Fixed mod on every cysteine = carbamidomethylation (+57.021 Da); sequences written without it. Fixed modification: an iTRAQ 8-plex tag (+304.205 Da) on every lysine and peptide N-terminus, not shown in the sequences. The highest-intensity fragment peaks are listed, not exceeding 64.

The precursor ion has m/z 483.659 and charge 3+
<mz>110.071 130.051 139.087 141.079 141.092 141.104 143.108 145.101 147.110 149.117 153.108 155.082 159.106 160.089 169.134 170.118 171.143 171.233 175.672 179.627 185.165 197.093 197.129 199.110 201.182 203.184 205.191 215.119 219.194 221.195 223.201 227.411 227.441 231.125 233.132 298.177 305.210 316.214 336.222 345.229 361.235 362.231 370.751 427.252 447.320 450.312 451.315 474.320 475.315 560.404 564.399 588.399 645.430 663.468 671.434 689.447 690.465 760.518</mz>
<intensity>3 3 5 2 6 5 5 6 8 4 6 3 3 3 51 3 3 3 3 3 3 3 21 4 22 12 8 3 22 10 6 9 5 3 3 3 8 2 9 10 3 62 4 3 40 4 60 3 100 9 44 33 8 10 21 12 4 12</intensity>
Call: GLITPVIK (firm, 99%)
Explained intensity: 67% | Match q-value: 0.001 | Species: Capra hircus
Interpreted peaks: 169.134 is int PV-CO, 197.129 is int PV, 298.177 is int TPV, 305.210 is whole tag, 362.231 is b(1), 447.320 is a(2), 451.315 is y(1), 475.315 is b(2), 560.404 is a(3), 564.399 is y(2), 588.399 is b(3), 663.468 is y(3), 671.434 is b(4)-H2O, 689.447 is b(4), 760.518 is y(4)

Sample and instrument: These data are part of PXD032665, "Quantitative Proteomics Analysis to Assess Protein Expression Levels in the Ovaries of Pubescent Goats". The sample comes from Capra hircus. Sample conditions: strain: Anhui white goat; material: ovary; itraq mix: prepubertal and pubertal ovaries. The proteins underwent trypsin digestion. For these measurements the instrument was Q Exactive HF.